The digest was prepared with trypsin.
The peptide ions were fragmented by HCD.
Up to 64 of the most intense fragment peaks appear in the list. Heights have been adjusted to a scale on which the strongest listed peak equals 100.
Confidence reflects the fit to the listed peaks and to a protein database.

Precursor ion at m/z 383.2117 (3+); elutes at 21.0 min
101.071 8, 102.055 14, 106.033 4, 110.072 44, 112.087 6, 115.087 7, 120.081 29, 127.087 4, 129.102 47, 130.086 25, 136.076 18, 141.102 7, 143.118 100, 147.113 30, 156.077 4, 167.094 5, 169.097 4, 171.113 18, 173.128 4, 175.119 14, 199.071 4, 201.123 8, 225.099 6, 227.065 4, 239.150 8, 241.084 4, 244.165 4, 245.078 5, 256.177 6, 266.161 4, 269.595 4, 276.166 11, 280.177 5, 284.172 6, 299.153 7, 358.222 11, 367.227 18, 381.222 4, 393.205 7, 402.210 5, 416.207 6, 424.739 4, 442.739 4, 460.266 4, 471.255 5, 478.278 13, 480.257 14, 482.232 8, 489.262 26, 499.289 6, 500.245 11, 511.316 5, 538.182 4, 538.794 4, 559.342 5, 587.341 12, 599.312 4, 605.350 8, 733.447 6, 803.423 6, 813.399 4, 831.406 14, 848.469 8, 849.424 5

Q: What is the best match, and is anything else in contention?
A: AVEDVRPPHK
ID confidence: confident
Other possibilities: none in contention

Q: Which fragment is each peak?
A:
m/z 102.055: Imm-E
m/z 110.072: Imm-H
m/z 112.087: Imm-R-NH3
m/z 129.102: y1-H2O
m/z 130.086: y1-NH3
m/z 143.118: a2
m/z 147.113: y1
m/z 171.113: b2
m/z 227.065: internal ED-H2O
m/z 245.078: internal ED
m/z 256.177: internal VR
m/z 266.161: y2-H2O
m/z 284.172: y2
m/z 367.227: y6++
m/z 381.222: y3
m/z 424.739: y7++
m/z 460.266: y4-H2O
m/z 478.278: y4
m/z 480.257: y8-H2O++
m/z 489.262: y8++
m/z 500.245: internal EDVR
m/z 538.794: y9++
m/z 733.447: y6
m/z 848.469: y7

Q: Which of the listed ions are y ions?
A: y1, y2, y3, y4, y6, y7, y8 and y9.